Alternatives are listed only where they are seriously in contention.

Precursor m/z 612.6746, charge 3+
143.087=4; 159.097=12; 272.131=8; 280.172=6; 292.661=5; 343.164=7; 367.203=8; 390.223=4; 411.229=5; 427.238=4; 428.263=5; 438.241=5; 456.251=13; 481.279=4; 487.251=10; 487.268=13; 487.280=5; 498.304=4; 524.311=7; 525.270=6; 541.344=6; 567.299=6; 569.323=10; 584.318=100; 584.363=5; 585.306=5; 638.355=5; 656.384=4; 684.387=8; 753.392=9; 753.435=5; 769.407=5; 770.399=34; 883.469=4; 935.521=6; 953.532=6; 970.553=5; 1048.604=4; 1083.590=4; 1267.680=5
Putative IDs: {"AAEALLPSLSIWPPSQR": "99%"}
Explained intensity: 71%; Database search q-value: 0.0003; Precursor neutral mass: 1835.002 Da
Explained peaks: y3 = 390.223, y4 = 487.268, y5 = 584.318, y5(2+) = 292.661, y6 = 770.399, y7 = 883.469, y8 = 970.553, y9 = 1083.590, y11 = 1267.680, b2 = 143.087, b3 = 272.131, b4 = 343.164, b5 = 456.251, b6 = 569.323, b8 = 753.435, b10 = 953.532, y5-17 = 567.299, y6-17 = 753.392, b5-18 = 438.241, b10-18 = 935.521, b11-18 = 1048.604, a6 = 541.344

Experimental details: Organisms in this study: Arabidopsis thaliana and Zea mays. The proteins were cleaved with trypsin. Tandem mass spectra were obtained on TripleTOF 5600.